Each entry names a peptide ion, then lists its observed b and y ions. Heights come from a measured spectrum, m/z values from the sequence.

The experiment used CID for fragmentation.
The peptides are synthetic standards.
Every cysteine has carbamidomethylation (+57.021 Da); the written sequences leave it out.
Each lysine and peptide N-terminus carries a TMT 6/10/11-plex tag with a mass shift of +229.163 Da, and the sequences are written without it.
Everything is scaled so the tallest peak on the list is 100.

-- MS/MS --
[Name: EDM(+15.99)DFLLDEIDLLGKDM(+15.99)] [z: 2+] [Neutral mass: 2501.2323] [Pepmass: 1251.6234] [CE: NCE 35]
       MZ         I       ion
=============================
  474.240        25        b2
  695.360        12        y4
  736.302        25        b4
  808.444         6        y5
  883.370         6        b5
  921.528        38        y6
  996.455        12        b6
 1036.555        12        y7
 1109.539        12        b7
 1111.587        12    b15 2+
 1149.639        12        y8
 1169.100       100    b16 2+
 1224.566        50        b8
 1278.681        31        y9
 1353.608        12        b9
 1393.708        12       y10
 1466.692         6       b10
 1506.792        12       y11
 1581.719        31       b11
 1694.803         6       b12
 1766.945        19       y13
 1807.887         6       b13

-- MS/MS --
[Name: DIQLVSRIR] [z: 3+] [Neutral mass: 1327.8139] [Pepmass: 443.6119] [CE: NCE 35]
       MZ         I       ion
=============================
  175.119        16        y1
  266.172         3     y4 2+
  288.203         6        y2
  315.706         5     y5 2+
  345.197        25        b1
  372.248         5     y6 2+
  436.277         2     y7 2+
  458.281        17        b2
  492.819        47     y8 2+
  521.316        43     b7 2+
  531.336        16        y4
  577.858        17     b8 2+
  586.340       100        b3
  630.405         7        y5
  699.424        23        b4
  743.489         3        y6
  798.492         3        b5

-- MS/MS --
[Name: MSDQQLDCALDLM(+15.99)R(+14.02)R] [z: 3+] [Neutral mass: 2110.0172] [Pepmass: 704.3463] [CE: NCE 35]
       MZ         I       ion
=============================
  246.639         2     y3 2+
  303.181        60     y4 2+
  345.236         8        y2
  360.695         2     y5 2+
  361.211        13        b1
  417.237         1     y6 2+
  448.243         6        b2
  452.755         2     y7 2+
  492.271         9        y3
  532.771        88     y8 2+
  563.270        81        b3
  590.284         4     y9 2+
  605.355         9        y4
  646.826         4    y10 2+
  691.328        16        b4
  720.382         3        y5
  774.885        41    y12 2+
  819.387        42        b5
  832.398        10    y13 2+
  833.466         5        y6
  875.914        22    y14 2+
  904.503         3        y7
  932.471        16        b6
  968.960        35    b14 2+
 1047.498       100        b7
 1064.534         3        y8
 1179.561         2        y9
 1207.528         4        b8
 1278.566         6        b9
 1391.650         6       b10
 1506.677        50       b11